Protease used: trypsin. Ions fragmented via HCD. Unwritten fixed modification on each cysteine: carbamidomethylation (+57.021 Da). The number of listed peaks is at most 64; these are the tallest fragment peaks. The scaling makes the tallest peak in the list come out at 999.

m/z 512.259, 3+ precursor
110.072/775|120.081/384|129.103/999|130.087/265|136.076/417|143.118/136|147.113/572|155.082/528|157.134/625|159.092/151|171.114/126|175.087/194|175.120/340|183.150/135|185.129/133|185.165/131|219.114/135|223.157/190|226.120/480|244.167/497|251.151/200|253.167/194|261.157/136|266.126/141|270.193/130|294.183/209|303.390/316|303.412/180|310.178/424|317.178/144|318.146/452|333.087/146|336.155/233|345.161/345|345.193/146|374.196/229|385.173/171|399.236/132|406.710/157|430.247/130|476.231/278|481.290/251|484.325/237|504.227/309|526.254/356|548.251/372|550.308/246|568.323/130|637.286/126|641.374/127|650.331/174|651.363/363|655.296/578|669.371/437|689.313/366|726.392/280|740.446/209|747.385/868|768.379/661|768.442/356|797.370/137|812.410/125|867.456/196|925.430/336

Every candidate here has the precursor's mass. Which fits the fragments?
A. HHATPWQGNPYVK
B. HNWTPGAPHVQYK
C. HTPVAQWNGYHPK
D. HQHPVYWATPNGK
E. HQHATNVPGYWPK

It is E, HQHATNVPGYWPK. Matched b and y ions by option: 1 for A, 2 for B, 2 for C, 2 for D and 9 for E.

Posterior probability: 99%
Matched peaks:
  129.103 y1-18
  747.385 y6
  110.072 immonium H
  147.113 y1
  244.167 y2
  318.146 internal-PGY
  136.076 immonium Y
  689.313 b6
  345.161 b6(2+)
  925.430 b9-17
  504.227 internal-PGYW
  130.087 y1-17
  336.155 b6-18(2+)
  374.196 y6(2+)
  650.331 y5
  385.173 b3-18
  159.092 immonium W
  266.126 b2
  430.247 y3
Likely also present: LRPNSTVIESEYK, charge 3, m/z 512.61; its peaks: b2 270.193, y2 310.178, b4 481.290, y4 526.254, b5 568.323, y5 655.296, b6 669.371, y6 768.379, b7 768.442